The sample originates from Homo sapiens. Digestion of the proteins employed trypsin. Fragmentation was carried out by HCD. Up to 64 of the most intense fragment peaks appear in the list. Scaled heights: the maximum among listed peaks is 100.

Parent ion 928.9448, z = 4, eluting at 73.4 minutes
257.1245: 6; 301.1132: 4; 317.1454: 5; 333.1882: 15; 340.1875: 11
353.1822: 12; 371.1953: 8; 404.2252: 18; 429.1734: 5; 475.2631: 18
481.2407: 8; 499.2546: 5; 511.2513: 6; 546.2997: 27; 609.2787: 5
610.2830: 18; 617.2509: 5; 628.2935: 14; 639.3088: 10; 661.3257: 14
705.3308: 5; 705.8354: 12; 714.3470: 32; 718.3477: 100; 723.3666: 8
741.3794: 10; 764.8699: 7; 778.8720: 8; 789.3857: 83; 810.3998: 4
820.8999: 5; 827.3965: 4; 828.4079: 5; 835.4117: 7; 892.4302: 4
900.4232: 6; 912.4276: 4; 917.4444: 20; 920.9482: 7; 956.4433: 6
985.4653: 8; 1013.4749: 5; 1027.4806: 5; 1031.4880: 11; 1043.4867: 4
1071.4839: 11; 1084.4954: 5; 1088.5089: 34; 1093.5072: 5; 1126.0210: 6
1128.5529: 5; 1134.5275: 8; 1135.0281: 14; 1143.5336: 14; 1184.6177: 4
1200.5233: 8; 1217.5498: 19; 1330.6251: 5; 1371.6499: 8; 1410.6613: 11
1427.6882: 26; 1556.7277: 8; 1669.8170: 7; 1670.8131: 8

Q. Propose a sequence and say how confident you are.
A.
  EIQQELSSGRNEGQLNGETNTPIEGNQAGDAAASAR (very strong)

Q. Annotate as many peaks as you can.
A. 333.1882 y3; 404.2252 y4; 475.2631 y5; 546.2997 y6; 661.3257 y7; 718.3477 y8; 789.3857 y9; 917.4444 y10; 1031.4880 y11; 1088.5089 y12; 1217.5498 y13; 609.2787 y13 2+; 1330.6251 y14; 1427.6882 y15; 714.3470 y15 2+; 764.8699 y16 2+; 371.1953 b3; 499.2546 b4; 628.2935 b5; 741.3794 b6; 828.4079 b7; 1371.6499 b12; 1556.7277 b14; 778.8720 b14 2+; 1669.8170 b15; 835.4117 b15 2+; 892.4302 b16 2+; 920.9482 b17 2+; 985.4653 b18 2+; 1143.5336 b21 2+; 900.4232 y10-NH3; 1013.4749 y11-H2O; 1071.4839 y12-NH3; 1200.5233 y13-NH3; 956.4433 y20-H2O 2+; 353.1822 b3-H2O; 481.2407 b4-H2O; 610.2830 b5-H2O; 723.3666 b6-H2O; 810.3998 b7-H2O; 1410.6613 b13-H2O; 705.8354 b13-H2O 2+; 912.4276 b17-NH3 2+; 1027.4806 b19-NH3 2+; 1084.4954 b20-NH3 2+; 1134.5275 b21-H2O 2+; 1135.0281 b21-NH3 2+; 257.1245 internal-QQ; 301.1132 internal-NEG; 317.1454 internal-TNT; 340.1875 internal-PIE; 429.1734 internal-NEGQ; 511.2513 internal-PIEGN; 639.3088 internal-PIEGNQ; 1670.8131 b15 isotope

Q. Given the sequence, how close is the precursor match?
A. The theoretical m/z is 928.9403, which gives an error of +4.9 ppm.